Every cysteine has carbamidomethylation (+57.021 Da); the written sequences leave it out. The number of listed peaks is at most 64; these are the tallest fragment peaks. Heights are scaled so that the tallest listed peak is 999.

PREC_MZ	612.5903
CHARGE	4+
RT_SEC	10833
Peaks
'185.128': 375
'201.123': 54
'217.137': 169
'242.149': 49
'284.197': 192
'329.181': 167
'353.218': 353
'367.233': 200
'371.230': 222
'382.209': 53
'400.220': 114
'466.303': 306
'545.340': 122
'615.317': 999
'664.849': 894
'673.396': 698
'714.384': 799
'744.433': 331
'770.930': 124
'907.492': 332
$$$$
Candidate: GLPRHPIVEDDVVIYAGATVLGR (high, 90%)
Mods: none; Calculated mass: 2446.3332 Da; Precursor error: -0.5 ppm; Explained intensity: 72%; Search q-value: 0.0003; Source protein: serine O-acetyltransferase (PP_0228, Q88RA5); Organism: Pseudomonas putida; Precursor neutral mass: 2446.332 Da
Ions assigned:
201.123: TV internal
329.181: GATV internal
371.230: TVLG internal
545.340: y5
615.317: b11++
664.849: b12++
673.396: y7
714.384: b13++
744.433: y8
770.930: b14++
907.492: y9

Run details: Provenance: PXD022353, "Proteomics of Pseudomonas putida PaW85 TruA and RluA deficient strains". The sample material stems from Pseudomonas putida KT2440. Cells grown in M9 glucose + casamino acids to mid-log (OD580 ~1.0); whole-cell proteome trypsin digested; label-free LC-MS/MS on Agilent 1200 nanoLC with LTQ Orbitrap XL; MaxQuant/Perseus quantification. Conditions of this sample: strain: PaW85 (KT2440 isogenic); material: whole cells; genotype: rluA deletion; medium: M9 glucose + casamino acids; time: mid-log phase. The enzyme used for digestion was trypsin. The mass spectrometer used for acquisition was LTQ Orbitrap XL.